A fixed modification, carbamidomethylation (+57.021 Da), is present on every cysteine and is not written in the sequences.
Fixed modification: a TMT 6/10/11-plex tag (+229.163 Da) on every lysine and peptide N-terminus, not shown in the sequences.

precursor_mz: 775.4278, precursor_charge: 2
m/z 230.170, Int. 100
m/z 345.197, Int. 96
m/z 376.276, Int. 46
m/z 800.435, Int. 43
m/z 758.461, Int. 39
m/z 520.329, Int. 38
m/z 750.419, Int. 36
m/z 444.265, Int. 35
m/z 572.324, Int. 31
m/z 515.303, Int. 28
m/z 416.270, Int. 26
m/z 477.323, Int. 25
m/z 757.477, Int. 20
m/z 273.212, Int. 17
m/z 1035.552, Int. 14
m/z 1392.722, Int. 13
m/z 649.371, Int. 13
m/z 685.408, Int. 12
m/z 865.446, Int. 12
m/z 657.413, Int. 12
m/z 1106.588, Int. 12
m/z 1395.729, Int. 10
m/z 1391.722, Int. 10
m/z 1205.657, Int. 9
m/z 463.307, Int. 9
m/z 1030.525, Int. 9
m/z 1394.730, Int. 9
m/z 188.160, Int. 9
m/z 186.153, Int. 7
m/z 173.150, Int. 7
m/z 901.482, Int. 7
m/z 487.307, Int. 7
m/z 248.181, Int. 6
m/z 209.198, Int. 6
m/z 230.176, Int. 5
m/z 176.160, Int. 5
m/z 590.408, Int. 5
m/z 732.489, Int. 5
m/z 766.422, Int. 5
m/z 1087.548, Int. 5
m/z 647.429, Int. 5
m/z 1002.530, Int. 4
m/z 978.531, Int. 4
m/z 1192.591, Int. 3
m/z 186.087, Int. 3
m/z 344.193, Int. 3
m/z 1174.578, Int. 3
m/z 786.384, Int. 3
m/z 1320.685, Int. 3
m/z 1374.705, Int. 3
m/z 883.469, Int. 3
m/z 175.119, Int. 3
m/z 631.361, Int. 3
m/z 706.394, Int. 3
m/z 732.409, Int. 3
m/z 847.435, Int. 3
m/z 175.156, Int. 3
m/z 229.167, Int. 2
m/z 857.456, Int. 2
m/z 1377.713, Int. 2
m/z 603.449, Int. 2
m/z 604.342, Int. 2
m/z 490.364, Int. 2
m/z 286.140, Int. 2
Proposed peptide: DVAGLDTEGSK, probability 99%
Mods: only the fixed ones; Protein: C-Jun-amino-terminal kinase-interacting protein 4 (SPAG9, O60271); Residues: 715-725; Organism: Homo sapiens; Precursor neutral mass: 1548.841 Da; Order not fixed by the main ion series: none
Annotated peaks: intact tag 230.17 | int GLD 286.14 | b1 345.20 | y1 376.28 | a2 416.27 | b2 444.27 | y2 463.31 | a3 487.31 | b3 515.30 | y3 520.33 | b4 572.32 | y4-H2O 631.36 | y4 649.37 | a5 657.41 | b5 685.41 | y5-H2O 732.41 | y5 750.42 | prec-H2O^2+ 766.42 | b6 800.44 | y6-H2O 847.44 | y6 865.45 | b7-H2O 883.47 | b7 901.48 | y7 978.53 | a8 1002.53 | b8 1030.53 | y8 1035.55 | b9 1087.55 | y9 1106.59 | b10 1174.58 | y10 1205.66

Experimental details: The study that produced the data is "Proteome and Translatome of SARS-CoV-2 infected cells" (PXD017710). The sample was obtained from Homo sapiens. The sample: run type: fraction series; material: cells; fraction: 2. Digest: trypsin. Mass spectrometer Q Exactive HF, fragmentation HCD.